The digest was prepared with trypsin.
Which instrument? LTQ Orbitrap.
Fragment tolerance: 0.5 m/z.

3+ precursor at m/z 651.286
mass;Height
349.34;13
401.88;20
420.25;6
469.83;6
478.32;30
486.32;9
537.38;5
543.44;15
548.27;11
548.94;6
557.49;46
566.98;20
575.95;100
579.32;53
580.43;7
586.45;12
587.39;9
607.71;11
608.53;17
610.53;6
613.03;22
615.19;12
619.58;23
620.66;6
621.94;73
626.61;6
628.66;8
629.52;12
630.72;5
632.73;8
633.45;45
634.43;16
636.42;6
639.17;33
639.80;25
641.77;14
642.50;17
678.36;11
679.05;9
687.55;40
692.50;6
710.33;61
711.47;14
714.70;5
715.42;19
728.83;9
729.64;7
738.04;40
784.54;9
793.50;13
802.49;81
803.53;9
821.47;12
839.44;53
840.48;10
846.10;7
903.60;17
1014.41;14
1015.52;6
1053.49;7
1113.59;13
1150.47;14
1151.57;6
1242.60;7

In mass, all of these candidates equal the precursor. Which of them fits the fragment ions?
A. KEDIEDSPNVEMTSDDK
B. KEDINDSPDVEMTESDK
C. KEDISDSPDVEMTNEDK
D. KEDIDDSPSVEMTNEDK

Choose B, KEDINDSPDVEMTESDK. Matching b and y ions: 5 for A, 24 for B, 6 for C and 7 for D.

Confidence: 0.99
Peak annotations:
575.95: y10++
802.49: b14++ or b7
621.94: b11++
710.33: y6
839.44: y7
579.32: y5
557.49: b10++
738.04: b13++
687.55: b12++
478.32: y4
619.58: y11++
613.03: b11-H2O++
566.98: y10-H2O++
401.88: b7++
715.42: b6
903.60: b16++ or y16-H2O++
1150.47: y10
711.47: y6 13C
1014.41: b9
793.50: b14-H2O++
1113.59: b10
349.34: y3
821.47: y7-H2O
678.36: b12-H2O++
840.48: y7 13C
486.32: b4
580.43: y5 13C
1242.60: b11
846.10: b15++
1053.49: y9
469.83: y8++
1015.52: b9 13C
692.50: y6-H2O
420.25: y7++
610.53: y11-H2O++
1151.57: y10 13C